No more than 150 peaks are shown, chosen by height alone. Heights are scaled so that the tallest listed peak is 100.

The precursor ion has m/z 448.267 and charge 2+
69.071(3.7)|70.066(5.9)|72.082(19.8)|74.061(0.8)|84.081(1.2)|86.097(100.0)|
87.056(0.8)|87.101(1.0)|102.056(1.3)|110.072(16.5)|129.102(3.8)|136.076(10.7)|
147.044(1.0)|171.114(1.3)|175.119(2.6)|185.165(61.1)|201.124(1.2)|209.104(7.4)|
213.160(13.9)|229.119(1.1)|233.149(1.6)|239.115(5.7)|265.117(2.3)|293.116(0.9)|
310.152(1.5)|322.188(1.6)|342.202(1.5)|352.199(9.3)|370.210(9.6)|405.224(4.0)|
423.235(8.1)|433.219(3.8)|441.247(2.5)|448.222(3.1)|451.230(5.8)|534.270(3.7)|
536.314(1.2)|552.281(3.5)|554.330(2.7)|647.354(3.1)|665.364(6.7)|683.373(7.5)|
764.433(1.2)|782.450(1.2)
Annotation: 233.149 -> y2 | 370.210 -> y3 | 441.247 -> y4 | 554.330 -> y5 | 683.373 -> y6 | 782.450 -> y7 | 213.160 -> b2 | 342.202 -> b3 | 764.433 -> b7 | 352.199 -> y3-H2O | 423.235 -> y4-H2O | 536.314 -> y5-H2O | 665.364 -> y6-H2O | 185.165 -> a2 | 201.124 -> VE-CO internal | 209.104 -> AH internal | 229.119 -> VE internal | 239.115 -> HT internal | 310.152 -> AHT internal | 322.188 -> LAH internal | 451.230 -> ELAH internal | 72.082 -> imm. V | 74.061 -> imm. T | 86.097 -> imm. L/I | 102.056 -> imm. E | 110.072 -> imm. H | 87.101 -> imm. L/I M+1
Putative peptide: IVELAHTI
Match confidence: 0.99
Modified residues: none; Chemical formula: C41H70N10O12; Monoisotopic mass: 894.5175 Da; Bonds covered: 7 of 7; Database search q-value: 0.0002; Observed mass: 894.519 Da

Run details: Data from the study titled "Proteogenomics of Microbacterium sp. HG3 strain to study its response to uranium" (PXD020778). The specimen is from Microbacterium sp. Sample conditions: strain: HG3. The proteins underwent trypsin digestion. The instrument used was Q Exactive HF.